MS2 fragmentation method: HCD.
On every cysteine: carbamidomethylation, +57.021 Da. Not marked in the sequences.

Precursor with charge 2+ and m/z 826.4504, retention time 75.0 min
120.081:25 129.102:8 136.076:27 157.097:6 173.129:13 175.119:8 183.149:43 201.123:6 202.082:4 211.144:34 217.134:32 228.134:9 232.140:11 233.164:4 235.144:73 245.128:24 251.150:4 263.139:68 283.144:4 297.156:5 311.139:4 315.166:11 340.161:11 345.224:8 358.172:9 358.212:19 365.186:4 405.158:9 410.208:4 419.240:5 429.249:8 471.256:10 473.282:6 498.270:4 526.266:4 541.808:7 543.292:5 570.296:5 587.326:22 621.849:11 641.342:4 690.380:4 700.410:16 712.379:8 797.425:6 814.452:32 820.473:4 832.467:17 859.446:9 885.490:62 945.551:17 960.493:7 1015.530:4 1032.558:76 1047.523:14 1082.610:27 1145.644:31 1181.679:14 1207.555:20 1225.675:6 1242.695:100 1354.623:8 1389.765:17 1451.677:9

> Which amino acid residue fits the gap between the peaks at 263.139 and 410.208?
Subtraction gives 147.069, which matches the residue mass of phenylalanine (F) (147.068).

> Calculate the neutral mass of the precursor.
That works out to 1650.886 Da: (m/z − 1.00728) × 2.

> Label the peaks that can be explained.
* 120.08 = F immonium
* 136.08 = Y immonium
* 175.12 = y1
* 183.15 = internal-PL-CO
* 211.14 = internal-PL
* 228.13 = internal-NL
* 232.14 = y2
* 235.14 = a2
* 245.13 = b2-H2O
* 263.14 = b2
* 283.14 = internal-YF-CO
* 311.14 = internal-YF
* 345.22 = y3
* 358.21 = internal-FPL
* 410.21 = b3
* 429.25 = internal-PLFA
* 473.28 = y4
* 543.29 = internal-PLFAN
* 570.30 = y5-NH3
* 587.33 = y5
* 621.85 = y11++
* 700.41 = y6
* 797.43 = y7-NH3
* 814.45 = y7
* 885.49 = y8
* 1015.53 = y9-NH3
* 1032.56 = y9
* 1145.64 = y10
* 1225.68 = y11-NH3
* 1242.70 = y11
* 1389.77 = y12

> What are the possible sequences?
VYFPLFANLNQLGR 99%

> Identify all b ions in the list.
b2 and b3.

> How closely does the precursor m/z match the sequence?
m/z (calc) = 826.4514; error = -1.2 ppm.